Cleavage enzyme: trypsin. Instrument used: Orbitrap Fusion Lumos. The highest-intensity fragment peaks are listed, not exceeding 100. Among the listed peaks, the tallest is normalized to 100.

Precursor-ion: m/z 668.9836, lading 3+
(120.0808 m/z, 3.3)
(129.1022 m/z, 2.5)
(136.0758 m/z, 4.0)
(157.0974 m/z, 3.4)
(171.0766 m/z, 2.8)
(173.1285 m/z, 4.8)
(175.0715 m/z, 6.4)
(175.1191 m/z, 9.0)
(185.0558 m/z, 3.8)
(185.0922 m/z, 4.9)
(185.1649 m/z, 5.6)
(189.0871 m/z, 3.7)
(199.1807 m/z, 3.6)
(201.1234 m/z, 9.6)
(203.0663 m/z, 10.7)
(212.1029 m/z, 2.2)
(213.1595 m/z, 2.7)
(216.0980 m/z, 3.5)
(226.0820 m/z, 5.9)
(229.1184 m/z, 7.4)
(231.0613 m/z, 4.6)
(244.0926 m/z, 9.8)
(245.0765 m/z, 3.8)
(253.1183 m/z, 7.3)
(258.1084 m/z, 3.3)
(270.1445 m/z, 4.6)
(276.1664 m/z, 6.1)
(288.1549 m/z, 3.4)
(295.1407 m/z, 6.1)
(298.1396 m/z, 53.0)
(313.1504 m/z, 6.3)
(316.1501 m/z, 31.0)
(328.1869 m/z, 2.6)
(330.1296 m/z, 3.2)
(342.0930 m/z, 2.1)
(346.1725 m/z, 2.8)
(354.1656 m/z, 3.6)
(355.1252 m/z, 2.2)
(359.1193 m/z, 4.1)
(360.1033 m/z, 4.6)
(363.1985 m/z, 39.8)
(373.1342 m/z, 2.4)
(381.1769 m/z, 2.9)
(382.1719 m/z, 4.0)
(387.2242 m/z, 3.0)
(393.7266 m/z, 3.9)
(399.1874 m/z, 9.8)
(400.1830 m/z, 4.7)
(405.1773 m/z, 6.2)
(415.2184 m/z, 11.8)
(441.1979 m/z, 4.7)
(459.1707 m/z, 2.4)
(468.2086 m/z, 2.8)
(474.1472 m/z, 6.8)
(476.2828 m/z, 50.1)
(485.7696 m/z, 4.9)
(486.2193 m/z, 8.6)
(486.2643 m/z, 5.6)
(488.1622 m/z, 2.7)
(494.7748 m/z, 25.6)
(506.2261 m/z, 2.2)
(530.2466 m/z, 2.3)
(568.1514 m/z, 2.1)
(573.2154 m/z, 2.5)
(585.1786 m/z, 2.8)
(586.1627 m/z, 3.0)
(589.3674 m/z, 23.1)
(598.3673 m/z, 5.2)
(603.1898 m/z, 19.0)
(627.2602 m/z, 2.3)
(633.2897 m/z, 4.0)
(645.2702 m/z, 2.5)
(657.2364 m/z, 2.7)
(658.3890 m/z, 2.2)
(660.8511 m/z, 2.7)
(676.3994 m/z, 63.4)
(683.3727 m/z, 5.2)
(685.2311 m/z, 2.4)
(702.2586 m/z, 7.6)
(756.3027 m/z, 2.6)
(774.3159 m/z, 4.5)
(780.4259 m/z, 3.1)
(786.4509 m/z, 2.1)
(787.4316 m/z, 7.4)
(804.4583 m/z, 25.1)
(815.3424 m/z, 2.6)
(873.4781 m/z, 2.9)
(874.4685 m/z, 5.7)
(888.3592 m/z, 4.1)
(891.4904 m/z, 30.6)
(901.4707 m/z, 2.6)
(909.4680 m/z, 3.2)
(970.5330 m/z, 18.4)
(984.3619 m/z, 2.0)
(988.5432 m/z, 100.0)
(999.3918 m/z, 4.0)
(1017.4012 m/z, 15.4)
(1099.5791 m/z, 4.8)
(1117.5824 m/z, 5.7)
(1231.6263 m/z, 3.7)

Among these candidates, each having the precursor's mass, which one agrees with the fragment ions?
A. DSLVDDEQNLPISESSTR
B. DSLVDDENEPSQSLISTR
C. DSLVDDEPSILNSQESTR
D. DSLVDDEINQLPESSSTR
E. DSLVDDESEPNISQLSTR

B

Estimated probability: 99%
Labelled peaks:
  175.1191 y1
  276.1664 y2
  363.1985 y3
  476.2828 y4
  589.3674 y5
  676.3994 y6
  804.4583 y7
  891.4904 y8
  988.5432 y9
  494.7748 y9++
  1117.5824 y10
  1231.6263 y11
  203.0663 b2
  316.1501 b3
  415.2184 b4
  530.2466 b5
  645.2702 b6
  774.3159 b7
  888.3592 b8
  1017.4012 b9
  346.1725 y3-NH3
  658.3890 y6-H2O
  786.4509 y7-H2O
  787.4316 y7-NH3
  393.7266 y7-H2O++
  873.4781 y8-H2O
  874.4685 y8-NH3
  970.5330 y9-H2O
  485.7696 y9-H2O++
  486.2643 y9-NH3++
  1099.5791 y10-H2O
  185.0558 b2-H2O
  298.1396 b3-H2O
  627.2602 b6-H2O
  756.3027 b7-H2O
  999.3918 b9-H2O
  175.0715 a2
  288.1549 a3
  387.2242 a4
  157.0974 PS-CO internal
  171.0766 ST-H2O internal
  173.1285 SL-CO internal
  185.0922 PS internal
  185.1649 LV-CO internal
  189.0871 ST internal
  201.1234 SL internal
  213.1595 LV internal
  216.0980 SQ internal
  226.0820 EN-H2O internal
  231.0613 DD internal
  244.0926 EN internal
  245.0765 DE internal
  295.1407 PSQ-H2O internal
  313.1504 PSQ internal
  328.1869 LVD internal
  330.1296 VDD internal
  342.0930 DDE-H2O internal
  355.1252 ENE-H2O internal
  359.1193 DEN internal
  360.1033 DDE internal
  373.1342 ENE internal
  400.1830 PSQS internal
  459.1707 VDDE internal
  474.1472 DDEN internal
  488.1622 DENE internal